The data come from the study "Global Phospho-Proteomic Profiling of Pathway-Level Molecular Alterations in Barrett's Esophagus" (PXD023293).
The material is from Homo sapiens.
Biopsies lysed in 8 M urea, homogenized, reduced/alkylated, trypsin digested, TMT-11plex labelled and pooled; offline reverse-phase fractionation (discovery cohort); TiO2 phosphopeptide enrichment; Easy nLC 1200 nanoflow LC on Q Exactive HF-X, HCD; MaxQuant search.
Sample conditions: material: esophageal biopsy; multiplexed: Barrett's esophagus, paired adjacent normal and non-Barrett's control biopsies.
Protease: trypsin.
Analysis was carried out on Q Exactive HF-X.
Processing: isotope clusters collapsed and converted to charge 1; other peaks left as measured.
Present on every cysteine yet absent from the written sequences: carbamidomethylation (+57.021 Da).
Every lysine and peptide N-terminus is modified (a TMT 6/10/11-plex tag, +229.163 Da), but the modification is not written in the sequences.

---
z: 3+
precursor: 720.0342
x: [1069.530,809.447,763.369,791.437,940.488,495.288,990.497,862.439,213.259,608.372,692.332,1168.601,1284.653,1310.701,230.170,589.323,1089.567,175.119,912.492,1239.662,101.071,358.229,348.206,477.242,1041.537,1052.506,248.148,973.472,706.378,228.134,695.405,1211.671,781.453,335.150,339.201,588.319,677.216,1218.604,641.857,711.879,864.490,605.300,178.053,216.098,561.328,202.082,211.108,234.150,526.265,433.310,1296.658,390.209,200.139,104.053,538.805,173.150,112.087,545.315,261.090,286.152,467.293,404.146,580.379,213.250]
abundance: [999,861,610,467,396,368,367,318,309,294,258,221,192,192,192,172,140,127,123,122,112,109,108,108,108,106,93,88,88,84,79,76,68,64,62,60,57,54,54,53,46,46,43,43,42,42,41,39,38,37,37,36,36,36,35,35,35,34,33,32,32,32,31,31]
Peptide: QHLSNMEVQVASQSSQR
How sure: 0.99
Modified residues: only the fixed ones
Theoretical neutral mass: 2157.0800 Da
Backbone bonds with an ion: 15 of 16
From protein: Nucleoprotein TPR (TPR, P12270)
Position in protein: 906-922
Organism: Homo sapiens
Order taken from the database: S15-Q16
Fragment ions: b7 = 1069.53; b5 = 809.45; y7 = 763.37; b5-H2O = 791.44; b6 = 940.49; b2 = 495.29; y9 = 990.50; y8 = 862.44; b3 = 608.37; y6 = 692.33; b8 = 1168.60; cleaved tag = 230.17; y10 = 1089.57; y1 = 175.12; a6 = 912.49; Imm-Q = 101.07; b1 = 358.23; b4++ = 348.21; y4 = 477.24; a7 = 1041.54; b7-NH3 = 1052.51; b2++ = 248.15; y9-NH3 = 973.47; internal VQ = 228.13; b4 = 695.41; a5 = 781.45; b4-H2O++ = 339.20; y11 = 1218.60; y5 = 605.30; internal SQ = 216.10; internal SN = 202.08; b7-H2O++ = 526.27; b9 = 1296.66; y3 = 390.21; internal VQ-CO = 200.14; Imm-M = 104.05; Imm-R-NH3 = 112.09; internal ME = 261.09; y2-NH3 = 286.15; a2 = 467.29; a3 = 580.38